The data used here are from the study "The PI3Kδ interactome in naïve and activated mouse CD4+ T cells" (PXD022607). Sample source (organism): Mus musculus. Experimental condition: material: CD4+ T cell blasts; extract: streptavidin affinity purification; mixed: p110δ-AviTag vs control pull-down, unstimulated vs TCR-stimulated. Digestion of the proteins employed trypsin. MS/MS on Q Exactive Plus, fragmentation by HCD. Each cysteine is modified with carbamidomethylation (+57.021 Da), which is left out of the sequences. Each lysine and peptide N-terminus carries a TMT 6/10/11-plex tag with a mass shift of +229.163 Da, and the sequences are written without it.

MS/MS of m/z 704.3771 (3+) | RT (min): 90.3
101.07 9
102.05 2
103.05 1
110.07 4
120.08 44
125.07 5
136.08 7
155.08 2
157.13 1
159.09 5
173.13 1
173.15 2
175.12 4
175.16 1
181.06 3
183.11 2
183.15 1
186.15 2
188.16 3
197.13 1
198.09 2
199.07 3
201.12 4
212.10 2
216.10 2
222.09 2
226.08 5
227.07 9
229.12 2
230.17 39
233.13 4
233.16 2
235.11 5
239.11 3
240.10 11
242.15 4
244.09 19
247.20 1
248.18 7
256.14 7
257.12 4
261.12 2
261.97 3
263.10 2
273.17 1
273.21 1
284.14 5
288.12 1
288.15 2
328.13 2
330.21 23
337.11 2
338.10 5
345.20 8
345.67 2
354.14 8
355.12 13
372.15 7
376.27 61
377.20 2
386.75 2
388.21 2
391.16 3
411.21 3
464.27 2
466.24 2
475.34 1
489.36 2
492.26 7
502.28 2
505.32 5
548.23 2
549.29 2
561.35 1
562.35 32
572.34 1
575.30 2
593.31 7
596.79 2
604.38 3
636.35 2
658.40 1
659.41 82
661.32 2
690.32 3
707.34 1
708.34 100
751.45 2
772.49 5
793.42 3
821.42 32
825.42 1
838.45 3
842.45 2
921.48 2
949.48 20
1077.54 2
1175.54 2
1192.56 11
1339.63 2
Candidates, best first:
* DFTDIQQDFLPWK - 0.99
Modified residues: only the fixed ones | Theoretical neutral mass: 2110.1141 Da | Precursor mass error: -2.2 ppm | Bond coverage: 12 of 12 | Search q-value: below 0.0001 | Protein: Metastasis-associated protein MTA1 (Mta1, Q8K4B0) | Residues: 306-318 | Taxon: Mus musculus | Measured neutral mass: 2110.109 Da | Order not shown by the fragments: none
Annotation: y1+ at 376.27; y2+ at 562.35; y3+ at 659.41; y3++ at 330.21; y4+ at 772.49; y4++ at 386.75; b1+ at 345.20; b2+ at 492.26; b3+ at 593.31; b4+ at 708.34; b5+ at 821.42; b6+ at 949.48; b7+ at 1077.54; b8+ at 1192.56; b9+ at 1339.63; y2-NH3++ at 273.17; b3-H2O+ at 575.30; b4-H2O+ at 690.32; b8-NH3+ at 1175.54; a2+ at 464.27; a5+ at 793.42; a6+ at 921.48; int. DI-CO at 201.12; int. QD-CO at 216.10; int. DI at 229.12; int. DF-CO at 235.11; int. IQ at 242.15; int. QD at 244.09; int. PW-CO at 256.14; int. QQ at 257.12; int. DF at 263.10; int. PW at 284.14; int. QQD at 372.15; int. QDF at 391.16; imm. Q at 101.07; imm. F at 120.08; imm. W at 159.09; intact tag at 230.17